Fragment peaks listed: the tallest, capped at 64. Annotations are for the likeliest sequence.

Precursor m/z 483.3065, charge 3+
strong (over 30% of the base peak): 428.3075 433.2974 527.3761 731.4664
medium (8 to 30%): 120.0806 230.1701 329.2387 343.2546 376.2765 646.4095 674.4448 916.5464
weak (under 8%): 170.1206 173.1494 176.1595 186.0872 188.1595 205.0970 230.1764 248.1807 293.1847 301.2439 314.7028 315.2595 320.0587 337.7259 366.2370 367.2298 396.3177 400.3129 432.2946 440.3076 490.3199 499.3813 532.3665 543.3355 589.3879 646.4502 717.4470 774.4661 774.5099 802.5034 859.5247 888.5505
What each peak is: 376.2765 = y1 +K[TMT6plex] | 433.2974 = y2 +G | 532.3665 = y3 +V | 589.3879 = y4 +G | 646.4095 = y5 +G | 717.4470 = y6 +A | 774.4661 = y7 +G | 329.2387 = b1 +[TMT6plex]-V | 428.3075 = b2 +V | 527.3761 = b3 +V | 674.4448 = b4 +F | 731.4664 = b5 +G | 802.5034 = b6 +A | 859.5247 = b7 +G | 916.5464 = b8 +G | 301.2439 = a1 | 400.3129 = a2 | 499.3813 = a3 | 646.4502 = a4 | 774.5099 = a6 | 888.5505 = a8 | 186.0872 = GAG internal | 205.0970 = FG internal | 120.0806 = imm F | 230.1701 = cleaved tag
What it could be: {"[TMT6plex]-VVVFGAGGVGK[TMT6plex]": "secure, 99%"}
Modifications: a TMT 6/10/11-plex tag on the N-terminus and a TMT 6/10/11-plex tag on K11 | Mass error: +0.9 ppm | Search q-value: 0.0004 | From protein: DIRAS family GTPase 1 (Diras1, D4A304) | Protein's organism: Rattus norvegicus | Neutral mass: 1446.898 Da

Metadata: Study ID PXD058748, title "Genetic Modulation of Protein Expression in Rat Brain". Organism(s): Rattus norvegicus. Conditions of this sample: material: whole brain. The proteins had been digested by trypsin. Fragmentation by HCD; spectra measured on Orbitrap Fusion.